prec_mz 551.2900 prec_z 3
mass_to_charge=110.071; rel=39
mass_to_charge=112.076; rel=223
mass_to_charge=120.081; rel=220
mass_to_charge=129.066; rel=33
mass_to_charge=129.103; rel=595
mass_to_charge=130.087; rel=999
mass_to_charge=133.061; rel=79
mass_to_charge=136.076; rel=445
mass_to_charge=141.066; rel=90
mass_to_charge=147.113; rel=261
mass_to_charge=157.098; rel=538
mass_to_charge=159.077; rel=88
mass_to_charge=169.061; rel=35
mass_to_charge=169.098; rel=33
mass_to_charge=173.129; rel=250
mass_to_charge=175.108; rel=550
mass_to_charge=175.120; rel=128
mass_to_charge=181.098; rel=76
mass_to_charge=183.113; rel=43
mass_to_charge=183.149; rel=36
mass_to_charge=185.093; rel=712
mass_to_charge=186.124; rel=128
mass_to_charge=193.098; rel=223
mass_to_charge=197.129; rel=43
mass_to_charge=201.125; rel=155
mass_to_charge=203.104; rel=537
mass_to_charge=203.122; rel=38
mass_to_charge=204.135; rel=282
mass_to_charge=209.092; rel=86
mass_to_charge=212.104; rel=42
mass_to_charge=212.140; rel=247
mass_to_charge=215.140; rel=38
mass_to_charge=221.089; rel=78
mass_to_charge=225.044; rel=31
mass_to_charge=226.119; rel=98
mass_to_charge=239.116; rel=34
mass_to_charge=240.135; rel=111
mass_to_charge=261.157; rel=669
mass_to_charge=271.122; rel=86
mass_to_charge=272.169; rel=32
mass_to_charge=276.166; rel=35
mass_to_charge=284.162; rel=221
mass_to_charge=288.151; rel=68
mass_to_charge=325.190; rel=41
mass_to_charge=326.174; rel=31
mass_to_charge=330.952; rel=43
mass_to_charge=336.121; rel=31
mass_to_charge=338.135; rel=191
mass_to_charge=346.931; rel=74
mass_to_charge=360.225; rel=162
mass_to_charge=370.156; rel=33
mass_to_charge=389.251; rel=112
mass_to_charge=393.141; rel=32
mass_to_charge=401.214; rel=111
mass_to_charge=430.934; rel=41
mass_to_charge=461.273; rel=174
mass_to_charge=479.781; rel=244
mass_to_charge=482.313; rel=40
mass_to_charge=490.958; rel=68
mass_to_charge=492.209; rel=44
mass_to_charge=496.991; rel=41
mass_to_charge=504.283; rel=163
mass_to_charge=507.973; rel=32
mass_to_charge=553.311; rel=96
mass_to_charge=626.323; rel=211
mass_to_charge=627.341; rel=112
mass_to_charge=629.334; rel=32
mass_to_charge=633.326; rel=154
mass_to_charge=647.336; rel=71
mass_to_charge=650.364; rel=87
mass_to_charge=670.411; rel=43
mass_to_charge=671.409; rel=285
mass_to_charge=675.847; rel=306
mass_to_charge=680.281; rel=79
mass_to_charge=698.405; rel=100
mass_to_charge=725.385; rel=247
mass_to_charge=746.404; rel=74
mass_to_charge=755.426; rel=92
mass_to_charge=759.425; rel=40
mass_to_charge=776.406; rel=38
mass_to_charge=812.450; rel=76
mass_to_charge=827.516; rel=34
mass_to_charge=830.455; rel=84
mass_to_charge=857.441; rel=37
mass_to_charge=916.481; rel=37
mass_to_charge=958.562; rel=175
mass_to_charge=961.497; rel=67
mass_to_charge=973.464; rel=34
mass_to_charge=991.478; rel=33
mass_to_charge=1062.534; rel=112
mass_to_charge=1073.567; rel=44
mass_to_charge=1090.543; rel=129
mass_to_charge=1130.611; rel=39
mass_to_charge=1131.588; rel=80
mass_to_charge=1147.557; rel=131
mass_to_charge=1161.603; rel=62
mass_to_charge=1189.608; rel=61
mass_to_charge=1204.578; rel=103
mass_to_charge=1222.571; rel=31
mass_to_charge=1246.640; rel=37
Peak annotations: 147.11 is y1 | 204.14 is y2 | 261.16 is y3 | 360.23 is y4 | 461.27 is y5 | 671.41 is y7 | 827.52 is y8 | 958.56 is y9 | 479.78 is y9++ | 1073.57 is y10 | 1130.61 is y11 | 647.34 is y12++ | 675.85 is y13++ | 725.39 is y14++ | 203.10 is b2 | 129.10 is y1-H2O | 130.09 is y1-NH3 | 186.12 is y2-H2O | 185.09 is b2-H2O | 284.16 is b3-H2O | 175.11 is a2 | 157.10 is internal VG | 173.13 is internal TV-CO | 183.11 is internal TV-H2O | 197.13 is internal IT-H2O | 201.13 is internal TV | 215.14 is internal IT | 288.15 is internal MR | 336.12 is internal YGD | 393.14 is internal GYGD | 136.08 is Y immonium
Leading candidate: TTVGYGDMRPITVGGK
Reliability: 99%
Modifications: none | Monoisotopic mass: 1650.8399 Da | Matched intensity: 60% | Cleavages seen: 13 of 15 | Organism: Homo sapiens | Order taken from the database: P10-I11

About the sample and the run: Organism of origin: Homo sapiens. Fragmentation technique: HCD.